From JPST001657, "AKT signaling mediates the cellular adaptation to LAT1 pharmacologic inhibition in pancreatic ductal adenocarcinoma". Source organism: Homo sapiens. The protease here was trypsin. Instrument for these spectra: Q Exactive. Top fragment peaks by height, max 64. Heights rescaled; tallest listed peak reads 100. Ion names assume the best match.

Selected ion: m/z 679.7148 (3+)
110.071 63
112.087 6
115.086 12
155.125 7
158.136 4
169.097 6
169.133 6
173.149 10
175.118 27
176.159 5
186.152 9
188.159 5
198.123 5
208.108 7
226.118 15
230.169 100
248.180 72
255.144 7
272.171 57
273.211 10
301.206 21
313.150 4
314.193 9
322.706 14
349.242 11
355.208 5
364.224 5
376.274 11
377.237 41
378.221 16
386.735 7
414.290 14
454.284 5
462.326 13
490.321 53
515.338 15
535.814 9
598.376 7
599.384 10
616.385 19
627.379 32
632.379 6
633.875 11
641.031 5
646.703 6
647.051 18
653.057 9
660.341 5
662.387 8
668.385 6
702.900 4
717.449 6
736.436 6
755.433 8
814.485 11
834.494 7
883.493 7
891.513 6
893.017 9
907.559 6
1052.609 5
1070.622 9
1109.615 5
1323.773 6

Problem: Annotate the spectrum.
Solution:
| m/z | ion |
|---|---|
| 175.12 | y1 +R |
| 272.17 | y2 +P |
| 301.21 | b1 +[+229.1629]-A |
| 414.29 | b2 +L |
| 515.34 | b3 +T |
| 616.39 | b4 +T |
| 814.49 | b6 +PT |
| 736.44 | b9 2+ +HYK[+229.1629] |
| 255.14 | y2-NH3 |
| 355.21 | y3-H3PO4 |
| 1323.77 | y9-H3PO4 |
| 662.39 | y9-H3PO4 2+ |
| 598.38 | b4-H2O |
| 834.49 | b11-H3PO4 2+ |
| 273.21 | a1 |
| 647.05 | precursor-H3PO4 3+ |
| 110.07 | immonium H |
| 112.09 | immonium R-NH3 |
| 230.17 | tag ion |

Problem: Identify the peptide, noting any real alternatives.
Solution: [+229.1629]-ALTTPTHYK[+229.1629]LT[+79.9663]PR (99%)

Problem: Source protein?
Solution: Nuclear pore complex protein Nup98-Nup96 (NUP98, P52948), residues 543 to 555.